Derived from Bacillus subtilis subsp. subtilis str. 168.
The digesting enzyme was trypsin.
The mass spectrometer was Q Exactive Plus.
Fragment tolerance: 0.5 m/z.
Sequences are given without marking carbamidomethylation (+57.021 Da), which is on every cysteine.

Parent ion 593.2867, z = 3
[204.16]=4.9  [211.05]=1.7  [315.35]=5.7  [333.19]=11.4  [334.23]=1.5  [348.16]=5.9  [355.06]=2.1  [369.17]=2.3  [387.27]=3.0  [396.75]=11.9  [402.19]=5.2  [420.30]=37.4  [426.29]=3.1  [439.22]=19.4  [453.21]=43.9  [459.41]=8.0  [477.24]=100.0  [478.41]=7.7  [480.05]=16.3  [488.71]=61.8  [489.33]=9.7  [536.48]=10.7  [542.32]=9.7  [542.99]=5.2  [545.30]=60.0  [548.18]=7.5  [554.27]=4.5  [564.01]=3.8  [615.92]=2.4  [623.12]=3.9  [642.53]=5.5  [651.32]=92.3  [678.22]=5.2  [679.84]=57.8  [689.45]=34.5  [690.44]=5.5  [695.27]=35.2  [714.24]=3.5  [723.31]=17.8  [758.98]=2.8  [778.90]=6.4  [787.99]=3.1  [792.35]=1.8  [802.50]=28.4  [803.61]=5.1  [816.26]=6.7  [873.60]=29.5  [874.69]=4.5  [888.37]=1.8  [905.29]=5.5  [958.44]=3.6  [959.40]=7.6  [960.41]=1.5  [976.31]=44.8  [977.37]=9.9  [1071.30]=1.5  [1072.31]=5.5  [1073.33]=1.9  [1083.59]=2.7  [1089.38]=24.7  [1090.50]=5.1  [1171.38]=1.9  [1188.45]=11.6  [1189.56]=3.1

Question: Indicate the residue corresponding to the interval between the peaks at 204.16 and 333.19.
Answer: The gap comes to 129.03. The residue that fits is glutamate (E), residue mass 129.04.

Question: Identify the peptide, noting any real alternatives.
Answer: NM[Oxidation]DGNM[Oxidation]PLALVIGSEGK (near certain, 99%)

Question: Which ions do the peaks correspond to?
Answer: {"204.16": "y2", "333.19": "y3", "420.30": "y4", "477.24": "y5", "689.45": "y7", "802.50": "y8", "873.60": "y9", "1083.59": "y11", "542.32": "y11²⁺", "615.92": "y12²⁺", "758.98": "y15²⁺", "548.18": "b5", "695.27": "b6", "792.35": "b7", "396.75": "b7²⁺", "905.29": "b8", "453.21": "b8²⁺", "976.31": "b9", "488.71": "b9²⁺", "1089.38": "b10", "545.30": "b10²⁺", "1188.45": "b11", "651.32": "b12²⁺", "679.84": "b13²⁺", "723.31": "b14²⁺", "787.99": "b15²⁺", "678.22": "b6-NH3", "958.44": "b9-H2O", "959.40": "b9-NH3", "480.05": "b9-H2O²⁺", "536.48": "b10-H2O²⁺", "642.53": "b12-H2O²⁺", "778.90": "b15-H2O²⁺", "478.41": "y5 13C", "690.44": "y7 13C", "803.61": "y8 13C", "874.69": "y9 13C", "960.41": "b9-NH3 13C", "977.37": "b9 13C", "1090.50": "b10 13C", "1189.56": "b11 13C"}

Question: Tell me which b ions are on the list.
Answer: b5, b6, b7, b8, b9, b10, b11, b12, b13, b14 and b15.